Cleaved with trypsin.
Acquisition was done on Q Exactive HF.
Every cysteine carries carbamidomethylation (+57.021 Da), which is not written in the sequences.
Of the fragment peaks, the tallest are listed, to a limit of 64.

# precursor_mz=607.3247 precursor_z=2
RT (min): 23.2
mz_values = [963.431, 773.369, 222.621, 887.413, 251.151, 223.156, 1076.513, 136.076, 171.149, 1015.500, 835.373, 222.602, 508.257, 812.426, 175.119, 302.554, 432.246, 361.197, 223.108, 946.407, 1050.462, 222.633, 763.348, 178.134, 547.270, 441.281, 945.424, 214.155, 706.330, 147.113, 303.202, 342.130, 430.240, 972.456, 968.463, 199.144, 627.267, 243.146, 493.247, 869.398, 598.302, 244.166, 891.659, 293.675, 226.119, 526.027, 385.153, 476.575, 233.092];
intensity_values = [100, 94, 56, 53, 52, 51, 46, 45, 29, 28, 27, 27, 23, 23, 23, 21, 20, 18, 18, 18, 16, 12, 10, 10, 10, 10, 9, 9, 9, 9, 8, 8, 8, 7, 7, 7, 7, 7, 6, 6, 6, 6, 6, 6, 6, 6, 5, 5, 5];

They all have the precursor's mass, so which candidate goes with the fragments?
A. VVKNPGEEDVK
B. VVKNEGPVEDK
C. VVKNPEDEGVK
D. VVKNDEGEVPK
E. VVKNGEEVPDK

C fits best.

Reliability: almost certain, 99%
Peak annotations: y1 = 147.113; a2 = 171.149; b2 = 199.144; y3 = 303.202; int(PED) = 342.130; y4 = 432.246; b4 = 441.281; y9++ = 508.257; y5 = 547.270; y7 = 773.369; y8-H2O = 869.398; y8 = 887.413; b9 = 968.463; y9 = 1015.500